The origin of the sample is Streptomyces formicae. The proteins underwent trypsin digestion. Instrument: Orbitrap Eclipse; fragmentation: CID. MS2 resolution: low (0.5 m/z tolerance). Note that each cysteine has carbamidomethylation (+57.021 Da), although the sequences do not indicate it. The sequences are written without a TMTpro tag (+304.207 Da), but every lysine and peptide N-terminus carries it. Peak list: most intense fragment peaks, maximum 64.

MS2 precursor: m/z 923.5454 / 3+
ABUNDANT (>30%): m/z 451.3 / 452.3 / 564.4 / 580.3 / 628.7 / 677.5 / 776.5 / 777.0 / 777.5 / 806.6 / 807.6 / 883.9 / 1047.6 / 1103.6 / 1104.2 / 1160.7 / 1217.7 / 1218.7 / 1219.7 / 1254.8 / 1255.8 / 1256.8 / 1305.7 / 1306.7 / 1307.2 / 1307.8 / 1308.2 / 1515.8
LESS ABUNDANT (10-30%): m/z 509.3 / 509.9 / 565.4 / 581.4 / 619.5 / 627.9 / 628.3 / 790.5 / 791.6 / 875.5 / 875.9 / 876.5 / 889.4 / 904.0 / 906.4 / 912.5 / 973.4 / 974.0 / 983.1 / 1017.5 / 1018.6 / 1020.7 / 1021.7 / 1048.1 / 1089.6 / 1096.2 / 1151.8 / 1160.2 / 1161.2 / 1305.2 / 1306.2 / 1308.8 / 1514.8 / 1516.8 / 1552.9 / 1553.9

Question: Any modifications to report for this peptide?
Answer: No modifications to list.

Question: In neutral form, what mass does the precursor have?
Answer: With 1.00728 as the proton mass, (m/z − 1.00728) × 3 = 2767.614 Da.

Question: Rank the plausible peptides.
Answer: FQPIQVAEPSLPHTIEILK (0.99)

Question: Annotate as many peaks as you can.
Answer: {"y1": 451.3, "b6²⁺": 509.3, "y2": 564.4, "b2": 580.3, "b2 M+1": 581.4, "y8²⁺": 627.9, "y3": 677.5, "y11²⁺": 776.5, "b4": 790.5, "y4 or b12²⁺": 806.6, "b6": 1017.5, "y6": 1020.7, "y6 M+1": 1021.7, "b17²⁺": 1103.6, "b8": 1217.7, "y8": 1254.8, "b11": 1514.8}

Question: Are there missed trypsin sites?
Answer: No.